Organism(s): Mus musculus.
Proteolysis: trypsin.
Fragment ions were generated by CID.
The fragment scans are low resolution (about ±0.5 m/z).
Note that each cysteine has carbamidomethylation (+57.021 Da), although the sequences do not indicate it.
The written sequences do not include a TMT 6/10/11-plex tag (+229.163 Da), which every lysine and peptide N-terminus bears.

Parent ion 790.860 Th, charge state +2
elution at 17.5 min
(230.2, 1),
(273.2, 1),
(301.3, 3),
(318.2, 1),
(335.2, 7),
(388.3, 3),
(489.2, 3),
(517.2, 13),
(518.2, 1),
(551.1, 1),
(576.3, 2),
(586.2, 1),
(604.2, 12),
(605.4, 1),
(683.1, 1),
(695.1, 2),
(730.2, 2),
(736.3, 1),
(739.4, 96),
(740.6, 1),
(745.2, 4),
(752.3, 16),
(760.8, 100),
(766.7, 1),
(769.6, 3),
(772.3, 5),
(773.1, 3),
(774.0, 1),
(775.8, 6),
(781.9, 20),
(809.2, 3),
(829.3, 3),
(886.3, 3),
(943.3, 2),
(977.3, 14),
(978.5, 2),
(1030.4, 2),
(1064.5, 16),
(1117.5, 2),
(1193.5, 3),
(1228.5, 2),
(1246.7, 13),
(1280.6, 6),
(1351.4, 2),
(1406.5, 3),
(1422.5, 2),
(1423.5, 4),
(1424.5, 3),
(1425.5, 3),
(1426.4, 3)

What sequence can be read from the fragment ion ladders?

The precursor sits at m/z 790.860 with charge 2+, so the neutral mass is 1579.705 Da.

y ladder (C-terminus first), start = water + proton (19.018):
y2 335.2: +316.2 = maybe C(+57.02) + R; order not shown
y4 551.1: +215.9 = maybe D + T, or E + S; order not shown
y? 752.3: +201.2 = maybe N + S; order not shown
y? 809.2: +56.9 = G
y? 977.3: +168.1 = maybe A + P; order not shown
y? 1064.5: +87.2 = S
y? 1193.5: +129.0 = E
y? 1280.6: +87.1 = S
Remaining mass between the last y ion and MH+: 300.1 = A with the terminal +229.16

Reading the b ions from the N-terminus, with a proton (1.007) as the start:
b1 301.3: +300.3 = A with the terminal +229.16
b2 388.3: +87.0 = S
b3 517.2: +128.9 = E
b4 604.2: +87.0 = S
b6 772.3: +168.1 = maybe A + P; order not shown
b7 829.3: +57.0 = G
b8 886.3: +57.0 = G
b9 943.3: +57.0 = G
b11 1117.5: +174.2 = tentatively S + S
b12 1246.7: +129.2 = E
b13 1406.5: +159.8 = C(+57.02)
From the final b ion to the full peptide (MH+, water subtracted): 156.2 = R

Joining the ladders at b 943.3 and y 551.1: 87.3 = S
Joining the ladders at b 1117.5 and y 551.1: 86.9 = S

That gives ASES[gap 168.1]GGGSSECR; these steps do not settle the rest.

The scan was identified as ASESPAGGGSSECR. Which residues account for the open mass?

PA weighs 168.090, for the gap of 168.1.
Peptide mass: 1579.710 Da (calculated).

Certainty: 0.99
Fragment assignments: 301.3: b1, 335.2: y2, 388.3: b2, 517.2: b3, 518.2: b3 13C, 551.1: y4, 604.2: b4, 752.3: y7, 772.3: b6, 773.1: b6 13C, 781.9: p-H2O 2+, 809.2: y8, 829.3: b7, 886.3: b8, 943.3: b9, 977.3: y10, 978.5: y10 13C, 1064.5: y11, 1117.5: b11, 1193.5: y12, 1228.5: b12-H2O, 1246.7: b12, 1280.6: y13, 1406.5: b13